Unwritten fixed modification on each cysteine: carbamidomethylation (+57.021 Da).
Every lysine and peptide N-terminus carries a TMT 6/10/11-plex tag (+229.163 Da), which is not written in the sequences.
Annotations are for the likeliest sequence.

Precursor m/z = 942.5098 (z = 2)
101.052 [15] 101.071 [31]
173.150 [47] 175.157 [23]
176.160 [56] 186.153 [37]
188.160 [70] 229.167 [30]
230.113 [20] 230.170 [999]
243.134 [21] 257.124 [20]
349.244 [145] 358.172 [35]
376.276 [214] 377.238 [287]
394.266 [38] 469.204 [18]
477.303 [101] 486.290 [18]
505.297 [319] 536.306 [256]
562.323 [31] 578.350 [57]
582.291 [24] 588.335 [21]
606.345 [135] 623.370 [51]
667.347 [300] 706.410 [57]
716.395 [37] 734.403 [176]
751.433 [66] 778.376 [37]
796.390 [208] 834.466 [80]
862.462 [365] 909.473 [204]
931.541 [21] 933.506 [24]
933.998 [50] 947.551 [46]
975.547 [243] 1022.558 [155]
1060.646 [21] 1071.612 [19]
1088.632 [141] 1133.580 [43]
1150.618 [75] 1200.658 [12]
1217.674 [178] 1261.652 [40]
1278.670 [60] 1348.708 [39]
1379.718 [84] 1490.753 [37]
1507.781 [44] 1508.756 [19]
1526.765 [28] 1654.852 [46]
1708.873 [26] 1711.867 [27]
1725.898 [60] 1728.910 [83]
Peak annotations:
mz,ion
376.28,y(1) +K
536.31,y(2) +C
667.35,y(3) +M
796.39,y(4) +E
909.47,y(5) +L
1022.56,y(6) +L
1150.62,y(7) +Q
1278.67,y(8) +Q
1379.72,y(9) +T
1507.78,y(10) +Q
377.24,b(1) +F
505.30,b(2) +Q
606.35,b(3) +T
734.40,b(4) +Q
862.46,b(5) +Q
975.55,b(6) +L
1088.63,b(7) +L
1217.67,b(8) +E
1348.71,b(9) +M
1508.76,b(10) +C
778.38,y(4)-H2O
1133.58,y(7)-NH3
1261.65,y(8)-NH3
588.34,b(3)-H2O
716.40,b(4)-H2O
1071.61,b(7)-NH3
349.24,a(1)
477.30,a(2)
578.35,a(3)
706.41,a(4)
834.47,a(5)
947.55,a(6)
933.51,precursor-H2O++
934.00,precursor-NH3++
230.11,QT internal
243.13,LE internal
257.12,QQ internal
358.17,QTQ internal
101.07,imm(Q)
230.17,intact tag
Top candidate: FQTQQLLEMCK (firm)
Mods: only the fixed ones | Chemical formula: C77[13C]8H140N18[15N]2O23S2 | Calculated monoisotopic mass: 1883.0051 Da

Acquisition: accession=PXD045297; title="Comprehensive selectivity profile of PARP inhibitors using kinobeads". Biological source: Homo sapiens. The peptides result from digestion with trypsin.